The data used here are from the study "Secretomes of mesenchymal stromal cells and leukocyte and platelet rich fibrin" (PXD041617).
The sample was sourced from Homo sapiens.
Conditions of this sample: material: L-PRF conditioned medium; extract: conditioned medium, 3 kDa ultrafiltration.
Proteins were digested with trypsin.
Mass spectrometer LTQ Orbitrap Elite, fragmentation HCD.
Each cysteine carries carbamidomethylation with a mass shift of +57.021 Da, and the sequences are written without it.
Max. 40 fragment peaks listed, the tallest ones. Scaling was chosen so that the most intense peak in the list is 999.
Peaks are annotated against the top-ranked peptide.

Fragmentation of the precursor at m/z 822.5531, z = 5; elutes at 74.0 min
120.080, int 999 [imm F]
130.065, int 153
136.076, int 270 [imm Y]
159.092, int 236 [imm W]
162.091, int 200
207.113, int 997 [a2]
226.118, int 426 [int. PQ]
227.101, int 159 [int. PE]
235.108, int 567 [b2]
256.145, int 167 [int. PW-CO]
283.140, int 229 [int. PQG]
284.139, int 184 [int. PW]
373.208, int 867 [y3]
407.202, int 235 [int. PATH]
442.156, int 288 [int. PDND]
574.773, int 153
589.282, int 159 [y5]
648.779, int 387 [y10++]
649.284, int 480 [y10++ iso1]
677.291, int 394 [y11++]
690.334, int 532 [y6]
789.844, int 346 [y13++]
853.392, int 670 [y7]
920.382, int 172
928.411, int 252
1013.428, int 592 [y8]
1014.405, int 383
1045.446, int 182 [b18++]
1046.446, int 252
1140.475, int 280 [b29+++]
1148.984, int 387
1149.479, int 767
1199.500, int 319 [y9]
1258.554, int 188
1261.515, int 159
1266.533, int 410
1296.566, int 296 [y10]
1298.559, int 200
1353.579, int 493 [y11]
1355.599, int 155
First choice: FSPATHPSEGLEENYCRNPDNDPQGPWCYTTDPEK (confidence 0.90)
Chemical formula: C176H250N48O63S2; Calculated mass: 4107.7276 Da; Explained intensity: 74%; Bond coverage: 11 of 34; Neutral mass: 4107.729 Da